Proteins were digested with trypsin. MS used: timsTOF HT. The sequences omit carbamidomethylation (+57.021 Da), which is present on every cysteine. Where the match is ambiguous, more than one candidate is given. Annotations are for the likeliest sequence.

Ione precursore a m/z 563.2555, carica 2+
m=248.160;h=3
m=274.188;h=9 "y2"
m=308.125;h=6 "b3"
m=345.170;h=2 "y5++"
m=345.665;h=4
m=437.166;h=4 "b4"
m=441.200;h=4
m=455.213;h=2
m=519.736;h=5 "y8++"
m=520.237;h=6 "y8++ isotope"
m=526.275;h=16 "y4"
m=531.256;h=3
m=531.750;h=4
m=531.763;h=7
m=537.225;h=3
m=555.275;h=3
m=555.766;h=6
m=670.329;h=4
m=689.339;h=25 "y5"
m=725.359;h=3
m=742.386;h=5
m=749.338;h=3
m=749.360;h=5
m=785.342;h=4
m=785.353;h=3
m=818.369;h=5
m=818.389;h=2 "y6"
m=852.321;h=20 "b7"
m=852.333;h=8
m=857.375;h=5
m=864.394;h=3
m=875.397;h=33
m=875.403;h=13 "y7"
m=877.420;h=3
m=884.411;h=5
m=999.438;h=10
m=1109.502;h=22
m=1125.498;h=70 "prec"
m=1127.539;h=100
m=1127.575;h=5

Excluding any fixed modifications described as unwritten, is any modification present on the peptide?
Modifications to report: none.

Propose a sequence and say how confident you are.
SYGEYHDVR [almost certain]

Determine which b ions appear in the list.
b3, b4 and b7.

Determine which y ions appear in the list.
y2, y4, y5, y6, y7 and y8.

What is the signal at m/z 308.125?
m/z: 308.125 | Ion: b3 | Description: the first 3 residues (SYG), charge 1+

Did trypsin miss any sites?
None were missed.